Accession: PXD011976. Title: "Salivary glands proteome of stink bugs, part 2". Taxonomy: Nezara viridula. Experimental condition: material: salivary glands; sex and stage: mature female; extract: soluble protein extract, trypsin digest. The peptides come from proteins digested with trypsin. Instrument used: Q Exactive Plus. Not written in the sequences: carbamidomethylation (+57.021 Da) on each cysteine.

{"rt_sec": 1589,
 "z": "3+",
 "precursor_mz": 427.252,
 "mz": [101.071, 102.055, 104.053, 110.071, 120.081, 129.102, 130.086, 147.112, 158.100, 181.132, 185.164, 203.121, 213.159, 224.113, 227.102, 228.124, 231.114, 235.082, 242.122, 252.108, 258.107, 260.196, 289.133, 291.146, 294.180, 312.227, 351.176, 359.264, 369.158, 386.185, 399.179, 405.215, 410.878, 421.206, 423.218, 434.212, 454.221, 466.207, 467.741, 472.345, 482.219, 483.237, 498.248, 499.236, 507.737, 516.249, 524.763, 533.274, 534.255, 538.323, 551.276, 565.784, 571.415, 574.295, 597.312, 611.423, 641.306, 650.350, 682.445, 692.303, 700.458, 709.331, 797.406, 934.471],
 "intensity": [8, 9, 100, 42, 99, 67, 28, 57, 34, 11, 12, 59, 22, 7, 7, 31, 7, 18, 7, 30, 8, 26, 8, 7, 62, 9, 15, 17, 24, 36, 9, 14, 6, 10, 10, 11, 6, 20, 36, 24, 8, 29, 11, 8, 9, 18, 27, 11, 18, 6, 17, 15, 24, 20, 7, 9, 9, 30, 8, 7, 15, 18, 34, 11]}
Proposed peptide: KCPPPEVLVIK
Confidence: 99%
Molecular formula: C59H102N14O15S; Theoretical neutral mass: 1278.7370 Da; Backbone bonds with an ion: 9 of 10; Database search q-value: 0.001; Protein's organism: Nezara viridula; Neutral mass: 1278.734 Da; Peptide ends: one end was not made by the enzyme; Residues whose order the peaks leave open: K1-C2
Peak annotations: 147.112 is y1 | 260.196 is y2 | 359.264 is y3 | 472.345 is y4 | 571.415 is y5 | 700.458 is y6 | 289.133 is b2 | 386.185 is b3 | 483.237 is b4 | 242.122 is b4++ | 709.331 is b6 | 129.102 is y1-H2O | 130.086 is y1-NH3 | 682.445 is y6-H2O | 369.158 is b3-NH3 | 466.207 is b4-NH3 | 692.303 is b6-NH3 | 312.227 is internal-VLV | 421.206 is internal-PPPE | 538.323 is internal-PEVLV | 102.055 is imm(E)